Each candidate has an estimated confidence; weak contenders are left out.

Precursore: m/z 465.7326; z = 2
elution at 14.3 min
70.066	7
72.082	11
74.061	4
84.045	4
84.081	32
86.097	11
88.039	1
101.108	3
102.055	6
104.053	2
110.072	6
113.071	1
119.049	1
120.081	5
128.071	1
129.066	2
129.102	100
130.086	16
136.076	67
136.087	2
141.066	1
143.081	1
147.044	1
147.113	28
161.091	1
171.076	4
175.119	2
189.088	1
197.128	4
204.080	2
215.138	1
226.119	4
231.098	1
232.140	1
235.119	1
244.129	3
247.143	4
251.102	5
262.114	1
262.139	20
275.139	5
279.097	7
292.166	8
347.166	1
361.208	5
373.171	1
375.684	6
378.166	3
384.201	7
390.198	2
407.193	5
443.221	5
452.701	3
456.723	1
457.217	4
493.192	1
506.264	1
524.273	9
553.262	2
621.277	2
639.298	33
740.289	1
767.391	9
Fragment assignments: [(147.11, "y1 +K"), (262.14, "y2 +D"), (361.21, "y3 +V"), (524.27, "y4 +Y"), (639.30, "y5 +D"), (767.39, "y6 +K"), (384.20, "y6++"), (292.17, "b2 +YK"), (407.19, "b3 +D"), (129.10, "y1-H2O"), (130.09, "y1-NH3"), (244.13, "y2-H2O"), (506.26, "y4-H2O"), (375.68, "y6-NH3++"), (275.14, "b2-NH3"), (456.72, "prec-H2O++"), (457.22, "prec-NH3++"), (251.10, "int DY-CO"), (279.10, "int DY"), (378.17, "int DYV"), (493.19, "int DYVD"), (72.08, "imm(V)"), (84.08, "imm(K-NH3)"), (88.04, "imm(D)"), (101.11, "imm(K)"), (136.08, "imm(Y)")]
Best hit: YKDYVDK
Conf.: 0.99
PTMs: none
Theoretical neutral mass: 929.4494 Da
Precursor error: +1.3 ppm
Intensity explained: 79%
Backbone bonds with an ion: 6 of 6
Source protein: G patch domain-containing protein 8 (GPATCH8, Q9UKJ3)
Residues: 115-121
Protein's organism: Homo sapiens

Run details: In terms of species, the sample is from Homo sapiens. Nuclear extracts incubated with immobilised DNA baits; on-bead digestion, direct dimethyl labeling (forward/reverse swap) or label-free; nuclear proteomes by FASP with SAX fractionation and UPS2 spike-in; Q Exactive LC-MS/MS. Experimental condition: material: peripheral blood mononuclear cell nuclear extract; treatment: none (nuclear proteome); extract: nuclear extract, FASP digest; method: label-free, SAX fractionation; fraction: SAX pH 6. Digestion: trypsin. Dissociation method: HCD.